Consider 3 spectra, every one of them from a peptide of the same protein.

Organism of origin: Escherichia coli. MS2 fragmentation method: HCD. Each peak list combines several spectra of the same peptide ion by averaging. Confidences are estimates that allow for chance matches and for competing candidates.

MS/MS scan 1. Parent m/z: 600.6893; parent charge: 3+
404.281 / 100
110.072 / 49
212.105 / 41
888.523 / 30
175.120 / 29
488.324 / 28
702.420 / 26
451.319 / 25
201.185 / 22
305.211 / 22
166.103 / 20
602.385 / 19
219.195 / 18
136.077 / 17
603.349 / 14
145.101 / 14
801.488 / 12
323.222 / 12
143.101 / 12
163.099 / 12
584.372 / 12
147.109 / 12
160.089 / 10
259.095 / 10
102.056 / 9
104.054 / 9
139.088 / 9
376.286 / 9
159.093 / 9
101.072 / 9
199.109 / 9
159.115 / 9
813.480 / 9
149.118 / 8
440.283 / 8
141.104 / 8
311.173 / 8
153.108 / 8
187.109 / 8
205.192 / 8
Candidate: (itraq8)-VPTPNVSVVDLTVR
Confidence: 0.99
Not ruled out: none found
What each peak is: y1 +R at 175.120, y4 +LTV at 488.324, y5 +D at 603.349, y6 +V at 702.420, y7 +V at 801.488, y8 +S at 888.523, b1 +(itraq8)-V at 404.281, b3 +PT at 602.385, b5 +PN at 813.480, b3-H2O at 584.372, a1 at 376.286, internal VS-CO at 159.115, internal VS at 187.109, internal PT at 199.109, internal PN at 212.105, internal PNV at 311.173, whole tag at 305.211

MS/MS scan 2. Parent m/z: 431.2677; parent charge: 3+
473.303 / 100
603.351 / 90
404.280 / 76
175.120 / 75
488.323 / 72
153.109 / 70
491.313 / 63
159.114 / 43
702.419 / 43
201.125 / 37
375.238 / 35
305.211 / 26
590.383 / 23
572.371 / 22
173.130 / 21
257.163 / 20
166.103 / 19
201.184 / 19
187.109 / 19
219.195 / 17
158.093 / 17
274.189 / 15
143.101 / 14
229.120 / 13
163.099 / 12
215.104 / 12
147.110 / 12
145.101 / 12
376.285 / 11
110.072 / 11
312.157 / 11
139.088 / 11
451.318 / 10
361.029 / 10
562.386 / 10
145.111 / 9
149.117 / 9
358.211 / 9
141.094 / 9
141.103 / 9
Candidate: (itraq8)-VSVVDLTVR
Confidence: 0.99
Not ruled out: none found
What each peak is: y1 +R at 175.120, y2 +V at 274.189, y3 +T at 375.238, y4 +L at 488.323, y5 +D at 603.351, y6 +V at 702.419, b1 +(itraq8)-V at 404.280, b2 +S at 491.313, b3 +V at 590.383, y1-NH3 at 158.093, y2-NH3 at 257.163, y3-NH3 at 358.211, b2-H2O at 473.303, b3-H2O at 572.371, a1 at 376.285, a3 at 562.386, internal SV-CO at 159.114, internal TV-CO at 173.130, internal SV at 187.109, internal TV at 201.125, internal VD at 215.104, internal DL at 229.120, whole tag at 305.211

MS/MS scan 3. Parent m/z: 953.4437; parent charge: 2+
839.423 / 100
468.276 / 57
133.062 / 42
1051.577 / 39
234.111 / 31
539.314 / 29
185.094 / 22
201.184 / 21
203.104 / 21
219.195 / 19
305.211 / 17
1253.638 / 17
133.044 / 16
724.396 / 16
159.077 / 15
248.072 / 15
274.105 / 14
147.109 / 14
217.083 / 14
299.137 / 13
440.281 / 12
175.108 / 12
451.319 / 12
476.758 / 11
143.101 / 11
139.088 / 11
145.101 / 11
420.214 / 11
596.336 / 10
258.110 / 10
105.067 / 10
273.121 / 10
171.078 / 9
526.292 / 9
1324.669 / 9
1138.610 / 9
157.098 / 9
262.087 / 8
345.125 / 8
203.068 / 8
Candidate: (itraq8)-YAGQDIVSN(deam)ASC(cam)TTN
Confidence: 0.99
Not ruled out: none found
What each peak is: y1 +N at 133.062, y2 +T at 234.111, b1 +(itraq8)-Y at 468.276, b2 +A at 539.314, b3 +G at 596.336, b4 +Q at 724.396, b5 +D at 839.423, b7 +IV at 1051.577, b8 +S at 1138.610, b9 +N(deam) at 1253.638, b10 +A at 1324.669, y2-NH3 at 217.083, a1 at 440.281, internal AS at 159.077, internal TT-CO at 175.108, internal TT-H2O at 185.094, internal SN(deam) at 203.068, internal TT at 203.104, internal SC(cam) at 248.072, internal C(cam)T at 262.087, internal SN(deam)A at 274.105, immonium C(cam) at 133.044, whole tag at 305.211

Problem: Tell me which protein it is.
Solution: Glyceraldehyde-3-phosphate dehydrogenase A (gapA, P0A9B2).

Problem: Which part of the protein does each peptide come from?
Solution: YAGQDIVSNASCTTN (139-153), VPTPNVSVVDLTVR (233-246), VSVVDLTVR (238-246).

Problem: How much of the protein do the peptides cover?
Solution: Coverage = 29/331 residues = 9%.